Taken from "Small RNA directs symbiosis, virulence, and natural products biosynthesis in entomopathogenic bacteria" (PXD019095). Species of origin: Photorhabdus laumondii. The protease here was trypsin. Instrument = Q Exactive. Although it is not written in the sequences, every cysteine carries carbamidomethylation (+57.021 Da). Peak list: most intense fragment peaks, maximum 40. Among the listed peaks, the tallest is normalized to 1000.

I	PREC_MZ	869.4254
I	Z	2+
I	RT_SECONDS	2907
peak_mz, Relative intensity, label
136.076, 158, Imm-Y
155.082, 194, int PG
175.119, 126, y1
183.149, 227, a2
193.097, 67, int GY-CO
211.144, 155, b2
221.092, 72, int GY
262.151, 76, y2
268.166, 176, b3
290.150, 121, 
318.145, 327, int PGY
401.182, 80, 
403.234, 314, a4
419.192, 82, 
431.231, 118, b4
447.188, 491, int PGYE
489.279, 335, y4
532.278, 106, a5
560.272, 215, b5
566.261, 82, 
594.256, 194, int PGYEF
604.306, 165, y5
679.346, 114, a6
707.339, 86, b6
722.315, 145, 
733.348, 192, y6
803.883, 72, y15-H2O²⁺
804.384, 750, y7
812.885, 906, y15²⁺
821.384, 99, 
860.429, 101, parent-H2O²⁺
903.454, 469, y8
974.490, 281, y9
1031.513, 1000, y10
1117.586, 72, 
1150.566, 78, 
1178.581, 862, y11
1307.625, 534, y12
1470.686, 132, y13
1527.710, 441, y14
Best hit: LPGYEFGAVAEDNLSR, secure
Modified residues: none
Calculated monoisotopic mass: 1736.8370 Da
Mass error: -0.4 ppm
Bonds covered: 14 of 15
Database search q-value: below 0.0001